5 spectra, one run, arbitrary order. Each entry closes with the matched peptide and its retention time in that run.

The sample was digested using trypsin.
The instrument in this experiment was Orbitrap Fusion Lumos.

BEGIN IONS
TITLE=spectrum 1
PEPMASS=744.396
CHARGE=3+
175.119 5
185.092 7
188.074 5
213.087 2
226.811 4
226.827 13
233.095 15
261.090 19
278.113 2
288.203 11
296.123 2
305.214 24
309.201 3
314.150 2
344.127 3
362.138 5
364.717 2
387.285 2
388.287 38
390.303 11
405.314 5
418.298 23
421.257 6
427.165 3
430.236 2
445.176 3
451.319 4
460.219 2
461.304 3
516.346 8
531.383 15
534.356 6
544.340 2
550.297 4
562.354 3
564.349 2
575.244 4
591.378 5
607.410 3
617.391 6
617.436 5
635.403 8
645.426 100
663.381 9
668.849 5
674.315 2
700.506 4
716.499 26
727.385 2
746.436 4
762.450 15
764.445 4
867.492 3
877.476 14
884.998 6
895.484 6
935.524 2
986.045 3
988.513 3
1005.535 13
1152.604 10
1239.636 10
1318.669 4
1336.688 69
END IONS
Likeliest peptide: METTK(tmtpro)PSFQDVLEFVR 99%
Labelled peaks: y(1) at 175.119, y(3) at 421.257, y(4) at 550.297, y(5) at 663.381, y(6) at 762.450, y(7) at 877.476, y(8) at 1005.535, y(9) at 1152.604, y(10) at 1239.636, y(11) at 1336.688, y(11) 2+ at 668.849, y(12) 2+ at 884.998, y(13) 2+ at 935.524, y(14) 2+ at 986.045, b(2) at 261.090, b(3) at 362.138, b(5) at 895.484, y(7)-H2O 2+ at 430.236, y(8)-NH3 at 988.513, y(11)-H2O at 1318.669, b(3)-H2O at 344.127, b(4)-H2O at 445.176, a(2) at 233.095, a(5) at 867.492, PSFQ internal at 460.219, PSFQD internal at 575.244, K(tmtpro)PS internal at 617.391, TTK(tmtpro) internal at 635.403, PSFQDV internal at 674.315, ETTK(tmtpro) internal at 764.445, intact tag at 305.214
RT: 84.5 min

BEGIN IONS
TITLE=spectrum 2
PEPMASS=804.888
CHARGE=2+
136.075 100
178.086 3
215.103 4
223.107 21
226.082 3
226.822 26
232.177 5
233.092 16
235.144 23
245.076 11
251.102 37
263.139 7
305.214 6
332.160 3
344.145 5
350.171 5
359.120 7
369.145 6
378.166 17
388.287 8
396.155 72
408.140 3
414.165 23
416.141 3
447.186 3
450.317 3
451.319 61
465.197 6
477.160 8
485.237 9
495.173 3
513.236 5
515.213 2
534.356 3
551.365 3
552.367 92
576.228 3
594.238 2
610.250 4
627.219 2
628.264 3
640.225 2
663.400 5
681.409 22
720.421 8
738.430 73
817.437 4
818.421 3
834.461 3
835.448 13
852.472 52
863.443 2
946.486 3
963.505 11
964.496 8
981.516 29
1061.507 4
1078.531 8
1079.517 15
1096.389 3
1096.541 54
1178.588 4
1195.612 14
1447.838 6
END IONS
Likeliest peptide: YSYVDENGETK(tmtpro) 99%
Labelled peaks: y(1) at 451.319, y(2) at 552.367, y(3) at 681.409, y(4) at 738.430, y(5) at 852.472, y(6) at 981.516, y(7) at 1096.541, y(8) at 1195.612, b(2) at 251.102, b(3) at 414.165, b(4) at 513.236, b(5) at 628.264, y(2)-H2O at 534.356, y(3)-H2O at 663.400, y(4)-H2O at 720.421, y(5)-H2O at 834.461, y(5)-NH3 at 835.448, y(6)-H2O at 963.505, y(6)-NH3 at 964.496, y(7)-H2O at 1078.531, y(7)-NH3 at 1079.517, y(8)-NH3 at 1178.588, b(2)-H2O at 233.092, b(3)-H2O at 396.155, b(5)-H2O at 610.250, a(2) at 223.107, a(4) at 485.237, VD internal at 215.103, YV-CO internal at 235.144, DE internal at 245.076, YV internal at 263.139, SYV-H2O internal at 332.160, VDE internal at 344.145, SYV internal at 350.171, DEN internal at 359.120, YVD internal at 378.166, DENG internal at 416.141, SYVD internal at 465.197, immonium Y at 136.075, intact tag at 305.214
RT: 40.4 min

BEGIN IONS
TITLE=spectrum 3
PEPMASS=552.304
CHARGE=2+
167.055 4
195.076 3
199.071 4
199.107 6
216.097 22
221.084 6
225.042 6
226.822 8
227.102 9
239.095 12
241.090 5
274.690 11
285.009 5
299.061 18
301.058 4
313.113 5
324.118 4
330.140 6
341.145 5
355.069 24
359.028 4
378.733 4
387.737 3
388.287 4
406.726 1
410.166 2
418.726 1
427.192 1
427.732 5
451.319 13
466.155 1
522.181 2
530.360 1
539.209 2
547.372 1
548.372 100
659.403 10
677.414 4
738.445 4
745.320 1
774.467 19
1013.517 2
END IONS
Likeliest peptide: TNNPEPK(tmtpro) 99%
Labelled peaks: y(1) at 451.319, y(2) at 548.372, y(3) at 677.414, y(4) at 774.467, y(4) 2+ at 387.737, b(2) at 216.097, b(3) at 330.140, b(4) at 427.192, y(2)-H2O at 530.360, y(3)-H2O at 659.403, y(4)-H2O 2+ at 378.733, b(2)-NH3 at 199.071, b(3)-NH3 at 313.113, b(4)-NH3 at 410.166, b(5)-NH3 at 539.209, PE-CO internal at 199.107, PE internal at 227.102, NPE internal at 341.145
RT: 25.1 min

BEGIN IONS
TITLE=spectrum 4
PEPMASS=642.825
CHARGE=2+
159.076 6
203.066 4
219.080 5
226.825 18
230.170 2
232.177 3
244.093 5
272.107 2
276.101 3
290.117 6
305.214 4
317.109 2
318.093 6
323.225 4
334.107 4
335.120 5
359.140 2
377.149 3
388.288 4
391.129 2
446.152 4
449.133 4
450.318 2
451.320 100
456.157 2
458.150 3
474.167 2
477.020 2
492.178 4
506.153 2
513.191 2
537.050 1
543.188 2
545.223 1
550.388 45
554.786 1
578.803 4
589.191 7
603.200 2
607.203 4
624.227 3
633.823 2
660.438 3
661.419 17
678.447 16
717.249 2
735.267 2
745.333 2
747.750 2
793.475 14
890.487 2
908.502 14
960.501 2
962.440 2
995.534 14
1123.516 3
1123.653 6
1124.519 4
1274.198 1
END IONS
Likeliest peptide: TGMSDDQVK(tmtpro) 99%
Labelled peaks: y(1) at 451.320, y(2) at 550.388, y(3) at 678.447, y(4) at 793.475, y(5) at 908.502, y(6) at 995.534, b(2) at 159.076, b(3) at 290.117, b(4) at 377.149, b(5) at 492.178, b(6) at 607.203, b(7) at 735.267, y(3)-H2O at 660.438, y(3)-NH3 at 661.419, y(5)-H2O at 890.487, y(7)-H2O 2+ at 554.786, b(3)-H2O at 272.107, b(4)-H2O at 359.140, b(5)-H2O at 474.167, b(6)-H2O at 589.191, b(7)-H2O at 717.249, parent-H2O 2+ at 633.823, SD internal at 203.066, MS internal at 219.080, DQ internal at 244.093, GMS internal at 276.101, SDD internal at 318.093, MSD internal at 334.107, GMSD internal at 391.129, SDDQ internal at 446.152, MSDD internal at 449.133, intact tag at 305.214
RT: 34.3 min

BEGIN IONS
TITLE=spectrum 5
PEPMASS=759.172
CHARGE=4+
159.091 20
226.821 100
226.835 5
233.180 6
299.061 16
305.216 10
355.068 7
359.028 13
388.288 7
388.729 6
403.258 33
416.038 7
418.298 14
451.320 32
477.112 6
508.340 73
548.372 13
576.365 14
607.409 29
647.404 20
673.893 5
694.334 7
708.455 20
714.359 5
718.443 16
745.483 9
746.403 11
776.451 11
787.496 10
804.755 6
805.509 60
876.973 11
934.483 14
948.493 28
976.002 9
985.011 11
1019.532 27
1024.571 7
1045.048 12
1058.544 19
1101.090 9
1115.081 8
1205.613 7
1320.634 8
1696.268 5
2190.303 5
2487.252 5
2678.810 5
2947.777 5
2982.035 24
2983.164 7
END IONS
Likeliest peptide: (tmtpro)-LGTAEGDAWN(deam)K(tmtpro)DTFIPTVGK(tmtpro) 99%
Labelled peaks: y(1) at 451.320, y(2) at 508.340, y(3) at 607.409, y(4) at 708.455, y(5) at 805.509, y(5) 2+ at 403.258, b(1) at 418.298, b(3) at 576.365, b(4) at 647.404, b(5) at 776.451, b(7) at 948.493, b(8) at 1019.532, b(9) at 1205.613, b(10) at 1320.634, b(11) 2+ at 876.973, b(12) 2+ at 934.483, b(13) 2+ at 985.011, b(14) 2+ at 1058.544, b(15) 2+ at 1115.081, y(5)-H2O at 787.496, b(13)-H2O 2+ at 976.002, a(3) at 548.372, immonium W at 159.091, intact tag at 305.216
RT: 81.2 min